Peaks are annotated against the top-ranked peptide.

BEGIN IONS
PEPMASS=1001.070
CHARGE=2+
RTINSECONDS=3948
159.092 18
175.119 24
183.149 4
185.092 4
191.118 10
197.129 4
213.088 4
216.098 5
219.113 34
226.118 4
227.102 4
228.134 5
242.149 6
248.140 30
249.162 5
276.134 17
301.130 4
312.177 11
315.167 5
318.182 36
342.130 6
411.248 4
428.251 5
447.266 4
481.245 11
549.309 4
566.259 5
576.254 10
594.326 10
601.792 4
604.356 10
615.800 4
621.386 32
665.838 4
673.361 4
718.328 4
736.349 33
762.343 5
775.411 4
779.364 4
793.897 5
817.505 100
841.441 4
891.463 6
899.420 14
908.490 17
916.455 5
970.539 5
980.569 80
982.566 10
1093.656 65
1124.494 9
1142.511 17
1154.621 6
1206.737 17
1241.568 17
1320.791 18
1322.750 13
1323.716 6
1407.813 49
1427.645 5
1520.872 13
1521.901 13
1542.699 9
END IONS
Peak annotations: y1 +R 175.12; y2 +H 312.18; y3 +V 411.25; y5 +PL 621.39; y7 +PV 817.51; y8 +Y 980.57; y9 +L 1093.66; y10 +L 1206.74; y11 +N 1320.79; y12 +S 1407.81; b2 +AF 219.11; b3 +V 318.18; b4 +Y 481.25; b5 +L 594.33; b8 +SNL 908.49; y5-NH3 604.36; b8-NH3 891.46; a2 191.12; internal-PV 197.13; internal-NL 228.13; internal-LSN 315.17; internal-LSNL 428.25
Top candidate: AFVYLSNLLYPVPLVHR - firm, 99%
Mods: none
Formula: C98H149N23O22
Share of listed intensity explained: 61%
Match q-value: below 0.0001
Protein's organism: Homo sapiens

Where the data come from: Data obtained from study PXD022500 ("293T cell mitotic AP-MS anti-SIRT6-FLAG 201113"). The sample originates from Homo sapiens. Experimental condition: strain: HEK293T; material: cells; treatment: paclitaxel (mitotic arrest); time: mitosis; medium: DMEM with 10% fetal bovine serum; extract: anti-FLAG immunoprecipitation, in-gel digest. Digestion protease: trypsin. Fragmentation: HCD; instrument: Q Exactive HF.